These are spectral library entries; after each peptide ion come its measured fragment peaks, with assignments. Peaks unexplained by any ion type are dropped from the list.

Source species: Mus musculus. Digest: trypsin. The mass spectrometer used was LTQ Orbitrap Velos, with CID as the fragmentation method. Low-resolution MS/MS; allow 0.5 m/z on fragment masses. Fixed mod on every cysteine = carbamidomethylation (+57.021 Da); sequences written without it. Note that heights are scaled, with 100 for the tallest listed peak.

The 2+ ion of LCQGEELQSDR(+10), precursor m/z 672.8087
m/z=274.21, rel=21, assignment=b(2)
m/z=300.27, rel=7, assignment=y(2)
m/z=369.33, rel=7, assignment=y(3)-H2O
m/z=387.28, rel=43, assignment=y(3)
m/z=402.33, rel=7, assignment=b(3)
m/z=515.29, rel=56, assignment=y(4)
m/z=536.54, rel=14, assignment=y(9)++
m/z=616.47, rel=52, assignment=y(10)++
m/z=628.50, rel=55, assignment=y(5)
m/z=629.53, rel=21, assignment=y(5) isotope
m/z=757.53, rel=73, assignment=y(6)
m/z=758.46, rel=13, assignment=y(6) isotope
m/z=813.56, rel=10, assignment=b(7)-NH3
m/z=830.61, rel=14, assignment=b(7)
m/z=886.58, rel=12, assignment=y(7)
m/z=943.57, rel=100, assignment=y(8)
m/z=944.52, rel=25, assignment=y(8) isotope
m/z=958.69, rel=8, assignment=b(8)
m/z=1071.62, rel=86, assignment=y(9)
m/z=1072.77, rel=36, assignment=y(9) isotope
Match probability: 99%

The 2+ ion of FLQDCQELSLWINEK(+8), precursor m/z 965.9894
m/z=398.33, rel=35, assignment=y(3)
m/z=511.36, rel=29, assignment=y(4)
m/z=697.44, rel=66, assignment=y(5)
m/z=698.59, rel=36, assignment=y(5) isotope
m/z=897.61, rel=100, assignment=y(7)
m/z=898.63, rel=54, assignment=y(7) isotope
m/z=921.64, rel=49, assignment=b(7)
m/z=1010.57, rel=47, assignment=y(8)
m/z=1034.54, rel=36, assignment=b(8)
m/z=1139.67, rel=37, assignment=y(9)
m/z=1234.79, rel=32, assignment=b(10)
m/z=1427.92, rel=30, assignment=y(11)
m/z=1542.80, rel=33, assignment=y(12)
m/z=1543.75, rel=35, assignment=y(12) isotope
Match probability: 99%

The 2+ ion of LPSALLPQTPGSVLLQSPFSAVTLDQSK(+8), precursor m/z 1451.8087
m/z=482.32, rel=10, assignment=b(5)
m/z=485.40, rel=8, assignment=y(4)
m/z=567.44, rel=15, assignment=a(6)
m/z=577.50, rel=9, assignment=b(6)-H2O
m/z=595.44, rel=16, assignment=b(6)
m/z=699.52, rel=26, assignment=y(6)
m/z=798.64, rel=14, assignment=y(7)
m/z=869.67, rel=13, assignment=y(8)
m/z=893.71, rel=8, assignment=a(9)
m/z=903.61, rel=8, assignment=b(9)-H2O
m/z=956.65, rel=12, assignment=y(9)
m/z=1154.95, rel=90, assignment=y(22)++
m/z=1200.73, rel=79, assignment=y(11)
m/z=1201.77, rel=29, assignment=y(11) isotope
m/z=1211.44, rel=14, assignment=y(23)++
m/z=1243.70, rel=10, assignment=b(13)-H2O
m/z=1261.85, rel=8, assignment=b(13)
m/z=1269.75, rel=11, assignment=y(12)-H2O
m/z=1287.76, rel=84, assignment=y(12)
m/z=1288.77, rel=51, assignment=y(12) isotope
m/z=1374.87, rel=10, assignment=b(14)
m/z=1398.86, rel=35, assignment=y(13)-NH3
m/z=1399.92, rel=11, assignment=y(13)-NH3 isotope
m/z=1415.78, rel=17, assignment=y(13)
m/z=1416.74, rel=17, assignment=y(13) isotope
m/z=1470.98, rel=8, assignment=b(15)-NH3
m/z=1528.97, rel=48, assignment=y(14)
m/z=1529.95, rel=29, assignment=y(14) isotope
m/z=1616.12, rel=19, assignment=b(16)
m/z=1617.06, rel=19, assignment=b(16) isotope
m/z=1641.94, rel=45, assignment=y(15)
m/z=1643.03, rel=30, assignment=y(15) isotope
m/z=1741.16, rel=13, assignment=y(16)
m/z=1742.13, rel=11, assignment=y(16) isotope
m/z=1929.36, rel=8, assignment=b(19)-H2O
m/z=1982.10, rel=100, assignment=y(19)
m/z=1983.15, rel=96, assignment=y(19) isotope
Match probability: 99%